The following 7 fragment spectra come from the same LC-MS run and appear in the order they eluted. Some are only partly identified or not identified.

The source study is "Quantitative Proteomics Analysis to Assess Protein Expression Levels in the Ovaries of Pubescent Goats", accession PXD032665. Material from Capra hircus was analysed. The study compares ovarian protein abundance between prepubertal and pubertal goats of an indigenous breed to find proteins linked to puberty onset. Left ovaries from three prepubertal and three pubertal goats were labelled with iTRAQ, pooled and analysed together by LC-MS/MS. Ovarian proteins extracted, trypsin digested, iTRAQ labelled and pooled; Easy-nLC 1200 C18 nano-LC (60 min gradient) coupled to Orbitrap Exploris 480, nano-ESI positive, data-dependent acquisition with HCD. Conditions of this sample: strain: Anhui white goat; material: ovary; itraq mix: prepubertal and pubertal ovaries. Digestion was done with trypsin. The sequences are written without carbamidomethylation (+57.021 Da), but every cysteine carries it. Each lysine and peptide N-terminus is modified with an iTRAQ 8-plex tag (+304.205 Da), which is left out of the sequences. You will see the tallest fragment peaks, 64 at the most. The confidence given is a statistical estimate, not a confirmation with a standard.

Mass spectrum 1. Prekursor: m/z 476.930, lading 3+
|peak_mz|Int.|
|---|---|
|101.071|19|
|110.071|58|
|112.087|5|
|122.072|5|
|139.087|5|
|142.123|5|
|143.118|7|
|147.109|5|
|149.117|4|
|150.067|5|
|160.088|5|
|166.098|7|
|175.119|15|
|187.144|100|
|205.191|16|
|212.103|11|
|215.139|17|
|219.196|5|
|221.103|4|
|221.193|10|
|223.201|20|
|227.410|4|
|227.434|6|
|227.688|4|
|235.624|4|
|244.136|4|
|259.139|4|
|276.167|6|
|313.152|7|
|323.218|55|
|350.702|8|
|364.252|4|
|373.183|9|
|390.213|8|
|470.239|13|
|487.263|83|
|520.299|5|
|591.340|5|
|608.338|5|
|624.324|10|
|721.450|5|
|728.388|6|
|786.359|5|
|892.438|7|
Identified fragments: no assignments
Top candidate: none found

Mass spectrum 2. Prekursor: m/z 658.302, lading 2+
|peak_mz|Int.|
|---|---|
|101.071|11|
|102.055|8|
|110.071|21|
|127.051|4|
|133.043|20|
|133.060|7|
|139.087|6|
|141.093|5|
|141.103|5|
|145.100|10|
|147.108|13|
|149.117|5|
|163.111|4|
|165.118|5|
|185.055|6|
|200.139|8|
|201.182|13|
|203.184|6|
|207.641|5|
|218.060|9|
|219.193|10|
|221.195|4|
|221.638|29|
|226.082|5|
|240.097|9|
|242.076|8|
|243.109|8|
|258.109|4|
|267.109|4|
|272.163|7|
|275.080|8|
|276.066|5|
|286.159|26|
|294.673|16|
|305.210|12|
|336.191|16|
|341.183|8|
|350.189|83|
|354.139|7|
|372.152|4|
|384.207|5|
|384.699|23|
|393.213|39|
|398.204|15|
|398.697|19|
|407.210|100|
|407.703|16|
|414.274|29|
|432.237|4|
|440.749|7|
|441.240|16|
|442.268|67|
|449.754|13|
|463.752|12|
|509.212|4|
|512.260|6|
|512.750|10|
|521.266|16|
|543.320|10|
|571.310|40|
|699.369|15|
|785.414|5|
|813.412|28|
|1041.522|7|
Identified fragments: no assignments
Top candidate: none found

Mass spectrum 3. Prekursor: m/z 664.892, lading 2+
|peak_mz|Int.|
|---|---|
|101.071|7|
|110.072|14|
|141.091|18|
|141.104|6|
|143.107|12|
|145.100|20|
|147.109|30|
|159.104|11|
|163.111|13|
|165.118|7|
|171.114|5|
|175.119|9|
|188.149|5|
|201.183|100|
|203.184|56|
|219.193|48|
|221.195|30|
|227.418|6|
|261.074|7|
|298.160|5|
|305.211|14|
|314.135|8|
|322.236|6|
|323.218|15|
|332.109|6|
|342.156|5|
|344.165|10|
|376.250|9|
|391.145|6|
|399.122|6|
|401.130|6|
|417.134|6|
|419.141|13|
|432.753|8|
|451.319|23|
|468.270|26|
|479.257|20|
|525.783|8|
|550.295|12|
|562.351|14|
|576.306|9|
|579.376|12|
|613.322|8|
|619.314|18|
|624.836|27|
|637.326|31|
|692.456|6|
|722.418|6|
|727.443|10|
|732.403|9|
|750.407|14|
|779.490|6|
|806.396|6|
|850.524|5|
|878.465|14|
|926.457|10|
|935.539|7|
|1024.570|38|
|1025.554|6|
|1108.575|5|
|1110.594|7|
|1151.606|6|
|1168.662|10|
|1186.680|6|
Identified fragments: no assignments
Top candidate: unidentified

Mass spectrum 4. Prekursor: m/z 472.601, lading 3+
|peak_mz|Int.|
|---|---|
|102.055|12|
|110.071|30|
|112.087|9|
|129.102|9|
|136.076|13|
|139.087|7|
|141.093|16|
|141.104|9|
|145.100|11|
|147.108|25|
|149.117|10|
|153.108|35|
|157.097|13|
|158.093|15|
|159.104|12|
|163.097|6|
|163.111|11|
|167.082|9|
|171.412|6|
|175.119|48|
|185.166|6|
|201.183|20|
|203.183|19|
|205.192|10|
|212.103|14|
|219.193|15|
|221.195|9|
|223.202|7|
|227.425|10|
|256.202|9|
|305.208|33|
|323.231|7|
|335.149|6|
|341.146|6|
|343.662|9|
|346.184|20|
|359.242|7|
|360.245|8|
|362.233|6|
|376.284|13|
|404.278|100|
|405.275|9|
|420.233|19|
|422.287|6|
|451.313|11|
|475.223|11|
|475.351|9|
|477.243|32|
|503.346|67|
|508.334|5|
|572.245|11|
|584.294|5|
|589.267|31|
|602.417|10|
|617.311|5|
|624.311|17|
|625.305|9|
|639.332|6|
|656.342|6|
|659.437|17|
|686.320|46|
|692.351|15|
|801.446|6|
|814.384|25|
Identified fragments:
* 175.119 = y1
* 346.184 = y3
* 475.223 = y4
* 589.267 = y5
* 686.320 = y6
* 343.662 = y6^2+
* 814.384 = y8
* 404.278 = b1
* 503.346 = b2
* 602.417 = b3
* 659.437 = b4
* 158.093 = y1-NH3
* 572.245 = y5-NH3
* 335.149 = y6-NH3^2+
* 376.284 = a1
* 475.351 = a2
* 129.102 = internal VG-CO
* 157.097 = internal VG
* 212.103 = internal PN
* 341.146 = internal PNE
* 102.055 = imm E
* 112.087 = imm R-NH3
Top candidate: VVVGAPNEGNR
How sure: very strong
Backbone bonds with an ion: 9 of 10

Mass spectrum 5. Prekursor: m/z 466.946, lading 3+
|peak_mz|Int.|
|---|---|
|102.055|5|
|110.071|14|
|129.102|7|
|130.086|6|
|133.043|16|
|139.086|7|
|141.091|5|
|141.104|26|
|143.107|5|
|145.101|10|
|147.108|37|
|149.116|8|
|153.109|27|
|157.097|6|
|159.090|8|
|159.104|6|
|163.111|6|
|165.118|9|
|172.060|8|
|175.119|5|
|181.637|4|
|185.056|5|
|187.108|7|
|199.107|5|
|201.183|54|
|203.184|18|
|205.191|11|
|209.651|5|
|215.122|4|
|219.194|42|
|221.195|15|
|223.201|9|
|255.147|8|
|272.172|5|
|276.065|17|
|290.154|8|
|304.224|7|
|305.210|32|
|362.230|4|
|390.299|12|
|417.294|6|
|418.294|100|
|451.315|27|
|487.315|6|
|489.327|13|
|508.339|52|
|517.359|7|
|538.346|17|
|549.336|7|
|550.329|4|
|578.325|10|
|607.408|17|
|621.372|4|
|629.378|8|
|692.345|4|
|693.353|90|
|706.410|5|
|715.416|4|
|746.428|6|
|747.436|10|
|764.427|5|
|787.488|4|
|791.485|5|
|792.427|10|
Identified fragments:
* 451.315 = y1
* 508.339 = y2
* 607.408 = y3
* 418.294 = b1
* 578.325 = b2
* 693.353 = b3
* 792.427 = b4
* 390.299 = a1
* 550.329 = a2
* 764.427 = a4
* 133.043 = imm C(cam)
* 305.210 = tag ion
Top candidate: LCDVVGK
How sure: strong
Backbone bonds with an ion: 6 of 6; Protein: LRAT domain-containing protein (A0A452EU91)

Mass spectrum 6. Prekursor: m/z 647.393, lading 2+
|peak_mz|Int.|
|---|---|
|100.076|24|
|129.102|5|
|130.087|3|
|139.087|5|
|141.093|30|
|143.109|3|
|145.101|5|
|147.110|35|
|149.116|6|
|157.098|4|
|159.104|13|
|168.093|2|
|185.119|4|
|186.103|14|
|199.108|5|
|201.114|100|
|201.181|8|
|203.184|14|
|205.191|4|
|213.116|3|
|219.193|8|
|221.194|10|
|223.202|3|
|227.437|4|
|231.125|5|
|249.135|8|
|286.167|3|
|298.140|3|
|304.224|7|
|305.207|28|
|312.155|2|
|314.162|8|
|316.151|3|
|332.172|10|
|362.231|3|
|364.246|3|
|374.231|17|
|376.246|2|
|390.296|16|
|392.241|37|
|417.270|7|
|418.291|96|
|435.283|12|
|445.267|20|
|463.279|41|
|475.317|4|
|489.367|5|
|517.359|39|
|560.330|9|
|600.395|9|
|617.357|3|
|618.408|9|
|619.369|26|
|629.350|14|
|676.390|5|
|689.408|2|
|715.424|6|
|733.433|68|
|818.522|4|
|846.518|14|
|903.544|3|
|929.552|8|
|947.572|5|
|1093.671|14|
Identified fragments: no assignments
Top candidate: unassigned

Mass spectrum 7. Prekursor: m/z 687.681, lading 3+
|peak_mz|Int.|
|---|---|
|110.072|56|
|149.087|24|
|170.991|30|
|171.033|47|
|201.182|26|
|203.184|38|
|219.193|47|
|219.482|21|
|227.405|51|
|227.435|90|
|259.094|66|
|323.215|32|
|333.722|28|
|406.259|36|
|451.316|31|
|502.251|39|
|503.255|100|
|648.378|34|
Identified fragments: no assignments
Top candidate: none found